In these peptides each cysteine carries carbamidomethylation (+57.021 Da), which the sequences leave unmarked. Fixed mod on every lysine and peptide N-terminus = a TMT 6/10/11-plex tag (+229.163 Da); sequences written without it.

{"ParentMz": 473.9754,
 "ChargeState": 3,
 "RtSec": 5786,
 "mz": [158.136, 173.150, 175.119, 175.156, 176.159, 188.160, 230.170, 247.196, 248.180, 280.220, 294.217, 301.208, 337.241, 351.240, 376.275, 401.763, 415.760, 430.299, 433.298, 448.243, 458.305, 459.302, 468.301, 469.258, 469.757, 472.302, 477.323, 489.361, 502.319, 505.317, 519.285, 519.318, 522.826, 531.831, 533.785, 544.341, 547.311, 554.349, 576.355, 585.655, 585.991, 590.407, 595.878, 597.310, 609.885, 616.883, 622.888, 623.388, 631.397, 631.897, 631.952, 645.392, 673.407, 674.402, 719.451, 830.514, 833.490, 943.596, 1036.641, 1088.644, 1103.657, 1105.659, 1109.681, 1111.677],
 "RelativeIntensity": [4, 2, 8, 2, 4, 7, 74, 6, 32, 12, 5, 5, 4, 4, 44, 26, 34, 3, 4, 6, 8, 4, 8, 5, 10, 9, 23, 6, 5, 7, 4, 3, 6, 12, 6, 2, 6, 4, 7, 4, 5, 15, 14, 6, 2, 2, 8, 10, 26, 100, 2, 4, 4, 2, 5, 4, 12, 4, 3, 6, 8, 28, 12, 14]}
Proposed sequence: KGGETIK
Confidence: 85%
Competing matches: KGGETLK (confidence 10%)
Modifications: only the fixed ones | Formula: C55[13C]12H117N12[15N]3O17 | Monoisotopic mass: 1418.9065 Da | Error: -1.5 ppm | Cleavages seen: 5 of 6 | Measured neutral mass: 1418.904 Da
Peak labels for the leading candidate:
230.17: cleaved tag
294.22: b1++
351.24: b3++
376.28: y1
415.76: b4++
468.30: parent-NH3+++
489.36: y2
522.83: b6++
590.41: y3
719.45: y4
830.51: b4
833.49: y6

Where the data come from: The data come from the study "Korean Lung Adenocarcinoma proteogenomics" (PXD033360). Material from Homo sapiens was analysed. Conditions of this sample: material: lung tissue; clinical group: never-smoker lung adenocarcinoma without EGFR or ALK alteration; extract: tryptic peptides, high-pH reversed-phase fraction, global proteome; fraction: 13. Digestion enzyme: trypsin. These are HCD spectra acquired on Q Exactive.